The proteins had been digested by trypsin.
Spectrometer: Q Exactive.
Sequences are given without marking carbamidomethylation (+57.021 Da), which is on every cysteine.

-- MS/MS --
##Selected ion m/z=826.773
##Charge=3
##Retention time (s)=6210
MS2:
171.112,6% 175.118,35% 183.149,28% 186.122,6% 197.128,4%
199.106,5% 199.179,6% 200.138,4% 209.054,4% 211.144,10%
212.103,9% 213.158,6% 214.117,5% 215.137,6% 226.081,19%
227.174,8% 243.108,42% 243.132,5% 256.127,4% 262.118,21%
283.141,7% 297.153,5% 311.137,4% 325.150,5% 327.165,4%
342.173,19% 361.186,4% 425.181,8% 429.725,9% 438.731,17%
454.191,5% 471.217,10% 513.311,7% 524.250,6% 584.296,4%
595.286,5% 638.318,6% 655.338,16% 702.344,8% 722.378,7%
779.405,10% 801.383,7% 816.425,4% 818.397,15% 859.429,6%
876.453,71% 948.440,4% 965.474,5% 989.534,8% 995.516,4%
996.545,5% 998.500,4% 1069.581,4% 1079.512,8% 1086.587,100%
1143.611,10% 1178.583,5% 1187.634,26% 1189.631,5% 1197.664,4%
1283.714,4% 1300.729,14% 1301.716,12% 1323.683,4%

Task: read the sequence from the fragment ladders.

Precursor (3+) at m/z 826.773: neutral mass 2477.297 Da.

From the C-terminus, the y series, with water plus one proton (19.018) as its origin:
y1 175.118: +156.100 = R
y? 722.378: +547.260 = a gap (residues unknown)
y? 779.405: +57.027 = G
y? 876.453: +97.048 = P
y? 989.534: +113.081 = L/I
y? 1086.587: +97.053 = P
y? 1187.634: +101.047 = T
y? 1300.729: +113.095 = L/I
Gap between the last y ion and the whole peptide (MH+): 1177.58 = a gap (residues unknown)

b series, N-terminal end first, starting from the mass of a proton (1.007):
b2 243.108: +242.101 = a gap that fits N + Q (order open)
b3 342.173: +99.065 = V
b4 471.217: +129.044 = E
b5 584.296: +113.079 = L/I
b6 655.338: +71.042 = A
b7 818.397: +163.059 = Y
b8 965.474: +147.077 = F
b9 1079.512: +114.038 = N
b10 1178.583: +99.071 = V

The steps fix (242.101 Da)VELAYFNVLTPLPG(547.260 Da)R, where a mass stands for residues that they leave open. Read L as L or I.

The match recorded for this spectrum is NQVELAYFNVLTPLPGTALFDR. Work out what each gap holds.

NQ weighs 242.102, for the gap of 242.101.
TALFD weighs 547.264, for the gap of 547.260.
The peptide's calculated mass is 2477.295 Da.

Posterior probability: 0.99
Fragment matches: 1086.587 -> y10; 876.453 -> y8; 243.108 -> b2; 175.118 -> y1; 183.149 -> internal-PL-CO; 1187.634 -> y11; 262.118 -> internal-FN; 226.081 -> b2-NH3; 342.173 -> b3; 438.731 -> y8(2+); 655.338 -> b6; 818.397 -> b7; 1300.729 -> y12; 471.217 -> b4; 779.405 -> y7; 211.144 -> internal-PL; 429.725 -> y8-H2O(2+); 425.181 -> internal-YFN; 989.534 -> y9; 1079.512 -> b9; 722.378 -> y6; 801.383 -> b7-NH3; 283.141 -> internal-YF-CO; 524.250 -> internal-YFNV; 171.112 -> internal-TP-CO; 859.429 -> y8-NH3; 638.318 -> b6-NH3; 186.122 -> internal-NV-CO; 215.137 -> internal-LT; 213.158 -> internal-VL; 965.474 -> b8; 325.150 -> b3-NH3; 214.117 -> internal-NV; 199.106 -> internal-TP; 243.132 -> internal-EL; 454.191 -> b4-NH3; 1178.583 -> b10; 256.127 -> internal-PGT; 327.165 -> internal-PGTA; 197.128 -> internal-LT-H2O; 311.137 -> internal-YF; 584.296 -> b5; 948.440 -> b8-NH3; 361.186 -> internal-FNV